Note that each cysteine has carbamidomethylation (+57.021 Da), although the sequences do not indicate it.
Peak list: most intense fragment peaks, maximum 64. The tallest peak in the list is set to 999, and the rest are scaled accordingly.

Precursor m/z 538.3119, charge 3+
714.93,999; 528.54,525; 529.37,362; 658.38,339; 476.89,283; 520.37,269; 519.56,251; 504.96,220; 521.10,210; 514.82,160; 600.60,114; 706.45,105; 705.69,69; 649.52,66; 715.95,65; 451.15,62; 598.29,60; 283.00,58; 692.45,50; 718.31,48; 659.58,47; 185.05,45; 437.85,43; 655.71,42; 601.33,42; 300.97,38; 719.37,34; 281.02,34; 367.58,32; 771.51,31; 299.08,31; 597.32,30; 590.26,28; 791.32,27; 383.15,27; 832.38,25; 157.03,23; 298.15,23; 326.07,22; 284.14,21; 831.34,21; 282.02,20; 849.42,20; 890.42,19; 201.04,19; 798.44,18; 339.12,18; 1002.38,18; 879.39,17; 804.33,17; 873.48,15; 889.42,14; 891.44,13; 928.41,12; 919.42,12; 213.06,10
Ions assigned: 383.15 -> y3 +VVR(+10), 598.29 -> y5 +NT, 849.42 -> y7 +DK(+8), 600.60 -> y10²⁺ +NTK(+8), 658.38 -> y11²⁺ +D, 771.51 -> y13²⁺ +LL, 514.82 -> y13³⁺, 298.15 -> b3 +ALL, 879.39 -> b8, 157.03 -> a2, 476.89 -> y12³⁺ or b13³⁺, 714.93 -> y12²⁺ or b13²⁺
Likeliest peptide: ALLDNTK(+8)DK(+8)NTVVR(+10)
Certainty: almost certain
Calculated mass: 1611.9154 Da
Precursor mass error: -1.0 ppm
Share of listed intensity explained: 40%
Bond coverage: 7 of 13
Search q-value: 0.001
Observed mass: 1611.914 Da
Residues the ladder does not order: N5-K7, N10-T11, V12-R14

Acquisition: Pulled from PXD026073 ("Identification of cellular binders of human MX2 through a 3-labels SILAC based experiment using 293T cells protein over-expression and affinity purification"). The sample comes from Homo sapiens. Recorded for this sample: strain: 293T; material: cell lysate; extract: streptavidin affinity purification. The protein sample was treated with trypsin for digestion. The instrument in this experiment was LTQ Orbitrap Velos. Fragments were measured at unit resolution, so match them within 0.5 m/z.